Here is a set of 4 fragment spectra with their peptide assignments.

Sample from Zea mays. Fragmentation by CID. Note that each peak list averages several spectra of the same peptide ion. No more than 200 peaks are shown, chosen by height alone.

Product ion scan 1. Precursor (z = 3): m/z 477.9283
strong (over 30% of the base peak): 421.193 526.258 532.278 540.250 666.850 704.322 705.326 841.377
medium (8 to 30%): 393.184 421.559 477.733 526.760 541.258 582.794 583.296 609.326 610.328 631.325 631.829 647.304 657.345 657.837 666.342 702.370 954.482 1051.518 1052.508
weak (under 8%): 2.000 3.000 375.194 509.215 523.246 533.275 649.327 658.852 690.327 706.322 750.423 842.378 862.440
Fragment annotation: y(5) (532.278) | y(6) (647.304) | y(7) (704.322) | y(8) (841.377) | y(8)++ (421.193) | y(9) (954.482) | y(10) (1051.518) | y(10)++ (526.258) | y(11)++ (582.794) | y(12)++ (631.325) | y(10)++ M+1 (526.760) | y(5) M+1 (533.275) | y(11)++ M+1 (583.296) | y(12)++ M+1 (631.829) | y(7) M+1 (705.326) | y(7) M+2 (706.322) | y(8) M+1 (842.378) | y(10) M+1 (1052.508)
Call: GLPLPIHGDGSNVR
Reliability: 99%
Mods: none; Intensity explained: 65%

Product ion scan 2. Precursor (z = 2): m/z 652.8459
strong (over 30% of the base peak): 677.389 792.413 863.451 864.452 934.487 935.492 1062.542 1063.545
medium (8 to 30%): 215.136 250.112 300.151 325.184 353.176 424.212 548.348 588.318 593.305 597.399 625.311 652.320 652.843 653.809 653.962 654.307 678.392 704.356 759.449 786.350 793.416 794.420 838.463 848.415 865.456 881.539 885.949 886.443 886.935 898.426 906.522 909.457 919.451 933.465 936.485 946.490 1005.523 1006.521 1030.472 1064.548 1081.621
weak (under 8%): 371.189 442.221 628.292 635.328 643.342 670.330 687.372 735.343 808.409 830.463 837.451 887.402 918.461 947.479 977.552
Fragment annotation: y(4) (548.348) | y(5) (677.389) | y(6) (792.413) | y(7) (863.451) | y(8) (934.487) | y(9) (1005.523) | y(10) (1062.542) | y(11)++ (588.318) | b(3) (300.151) | b(4) (371.189) | b(5) (442.221) | b(7) (628.292) | b(4)-H2O (353.176) | b(5)-H2O (424.212) | a(2) (215.136) | prec++ (652.843) | y(5) M+1 (678.392) | y(6) M+1 (793.416) | y(6) M+2 (794.420) | y(7) M+1 (864.452) | y(7) M+2 (865.456) | y(8) M+1 (935.492) | y(8) M+2 (936.485) | y(9) M+1 (1006.521) | y(10) M+1 (1063.545) | y(10) M+2 (1064.548)
Call: ELGAAADEFLLR
Reliability: 99%
Mods: none; Intensity explained: 65%

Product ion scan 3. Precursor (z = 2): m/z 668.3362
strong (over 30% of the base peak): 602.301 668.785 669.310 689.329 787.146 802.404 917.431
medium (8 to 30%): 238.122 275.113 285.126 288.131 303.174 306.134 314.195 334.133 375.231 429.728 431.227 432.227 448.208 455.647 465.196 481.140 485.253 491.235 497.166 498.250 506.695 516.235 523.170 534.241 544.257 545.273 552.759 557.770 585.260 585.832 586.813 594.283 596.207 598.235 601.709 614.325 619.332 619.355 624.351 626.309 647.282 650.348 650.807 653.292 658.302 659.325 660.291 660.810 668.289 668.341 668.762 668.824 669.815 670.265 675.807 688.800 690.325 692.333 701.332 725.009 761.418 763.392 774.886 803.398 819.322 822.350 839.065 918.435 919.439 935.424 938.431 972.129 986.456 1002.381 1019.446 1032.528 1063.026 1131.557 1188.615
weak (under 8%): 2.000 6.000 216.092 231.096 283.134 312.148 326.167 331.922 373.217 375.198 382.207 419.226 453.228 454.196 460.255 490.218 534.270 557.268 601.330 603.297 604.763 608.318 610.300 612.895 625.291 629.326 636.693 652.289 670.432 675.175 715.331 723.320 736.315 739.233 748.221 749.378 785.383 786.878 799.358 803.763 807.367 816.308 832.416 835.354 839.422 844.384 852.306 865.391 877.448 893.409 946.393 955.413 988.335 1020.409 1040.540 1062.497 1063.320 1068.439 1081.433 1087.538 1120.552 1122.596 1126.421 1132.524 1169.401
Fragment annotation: y(2) (303.174) | y(3) (431.227) | y(4) (545.273) | y(5) (602.301) | y(6) (689.329) | y(7) (802.404) | y(8) (917.431) | y(10) (1131.557) | y(11) (1188.615) | b(3) (306.134) | b(4) (419.226) | b(5) (534.241) | y(5)-NH3 (585.260) | y(7)-NH3 (785.383) | y(10)-H2O++ (557.268) | y(10)-NH3++ (557.770) | b(3)-H2O (288.131) | b(5)-H2O (516.235) | b(6)-H2O (629.326) | prec-H2O++ (659.325) | y(5) M+1 (603.297) | y(6) M+1 (690.325) | y(7) M+1 (803.398) | y(8) M+1 (918.435) | y(8) M+2 (919.439)
Call: FGTIDLSGNQQR
Reliability: 99%
Mods: none; Intensity explained: 29%

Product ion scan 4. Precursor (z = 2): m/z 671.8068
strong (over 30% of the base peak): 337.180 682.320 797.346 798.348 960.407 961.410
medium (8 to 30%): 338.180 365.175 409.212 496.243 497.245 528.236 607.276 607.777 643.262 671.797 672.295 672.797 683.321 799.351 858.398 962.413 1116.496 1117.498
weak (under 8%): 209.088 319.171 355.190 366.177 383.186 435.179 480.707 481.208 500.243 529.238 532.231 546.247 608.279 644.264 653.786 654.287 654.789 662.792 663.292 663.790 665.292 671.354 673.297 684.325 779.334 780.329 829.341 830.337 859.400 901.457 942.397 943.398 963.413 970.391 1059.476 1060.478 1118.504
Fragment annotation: y(3) (409.212) | y(4) (496.243) | y(5) (682.320) | y(6) (797.346) | y(7) (960.407) | y(7)++ (480.707) | y(8) (1059.476) | y(9) (1116.496) | y(10)++ (607.276) | b(4) (383.186) | b(5) (546.247) | y(5)-NH3 (665.292) | y(6)-H2O (779.334) | y(7)-H2O (942.397) | b(2)-H2O (209.088) | b(4)-H2O (365.175) | b(5)-H2O (528.236) | b(6)-H2O (643.262) | b(7)-H2O (829.341) | a(4) (355.190) | prec-H2O++ (662.792) | prec++ (671.797) | internal GVYD (435.179) | internal PGVYD (532.231) | b(4)-H2O M+1 (366.177) | y(7)++ M+1 (481.208) | y(4) M+1 (497.245) | b(5)-H2O M+1 (529.238) | y(10)++ M+1 (607.777) | y(10)++ M+2 (608.279) | b(6)-H2O M+1 (644.264) | prec-H2O++ M+1 (663.292) | prec-H2O++ M+2 (663.790) | prec++ M+1 (672.295) | prec++ M+2 (672.797) | prec++ M+3 (673.297) | y(5) M+1 (683.321) | y(5) M+2 (684.325) | y(6)-H2O M+1 (780.329) | y(6) M+1 (798.348) | y(6) M+2 (799.351) | b(7)-H2O M+1 (830.337) | y(7)-H2O M+1 (943.398) | y(7) M+1 (961.410) | y(7) M+2 (962.413) | y(7) M+3 (963.413) | y(8) M+1 (1060.478) | y(9) M+1 (1117.498) | y(9) M+2 (1118.504)
Call: EPGVYDWSAYR
Reliability: 99%
Mods: none; Intensity explained: 87%